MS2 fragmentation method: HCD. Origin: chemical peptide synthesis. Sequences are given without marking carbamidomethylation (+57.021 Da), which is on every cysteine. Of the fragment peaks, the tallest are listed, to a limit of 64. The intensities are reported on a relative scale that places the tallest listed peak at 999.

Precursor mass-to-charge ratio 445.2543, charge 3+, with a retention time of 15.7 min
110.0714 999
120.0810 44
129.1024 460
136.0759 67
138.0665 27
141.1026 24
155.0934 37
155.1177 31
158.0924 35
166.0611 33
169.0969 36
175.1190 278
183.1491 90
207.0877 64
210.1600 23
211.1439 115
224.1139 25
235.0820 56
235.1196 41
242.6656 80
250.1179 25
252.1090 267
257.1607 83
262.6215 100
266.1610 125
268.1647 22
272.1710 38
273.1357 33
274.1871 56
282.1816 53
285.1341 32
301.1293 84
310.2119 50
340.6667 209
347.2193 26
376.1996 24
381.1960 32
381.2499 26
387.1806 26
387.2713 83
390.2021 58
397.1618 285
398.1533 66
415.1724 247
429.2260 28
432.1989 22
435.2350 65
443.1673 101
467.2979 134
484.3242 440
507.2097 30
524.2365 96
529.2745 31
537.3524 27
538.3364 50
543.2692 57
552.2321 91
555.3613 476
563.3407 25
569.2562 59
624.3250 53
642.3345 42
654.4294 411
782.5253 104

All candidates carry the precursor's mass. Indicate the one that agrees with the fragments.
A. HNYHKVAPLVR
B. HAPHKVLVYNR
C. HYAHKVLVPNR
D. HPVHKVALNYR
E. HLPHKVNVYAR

A

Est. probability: 99%
What each peak is:
175.1190,y1+
274.1871,y2+
387.2713,y3+
484.3242,y4+
242.6656,y4++
555.3613,y5+
654.4294,y6+
782.5253,y7+
252.1090,b2+
415.1724,b3+
552.2321,b4+
340.6667,b5++
390.2021,b6++
158.0924,y1-NH3+
257.1607,y2-NH3+
467.2979,y4-NH3+
538.3364,y5-NH3+
235.0820,b2-NH3+
397.1618,b3-H2O+
381.1960,b6-H2O++
224.1139,a2+
387.1806,a3+
524.2365,a4+
141.1026,internal-AP-CO
169.0969,internal-AP
183.1491,internal-PL-CO
211.1439,internal-PL
266.1610,internal-HK
268.1647,internal-VAP
273.1357,internal-YH-CO
282.1816,internal-APL
301.1293,internal-YH
310.2119,internal-PLV
381.2499,internal-VAPL
429.2260,internal-YHK
543.2692,internal-NYHK
110.0714,Imm-H
136.0759,Imm-Y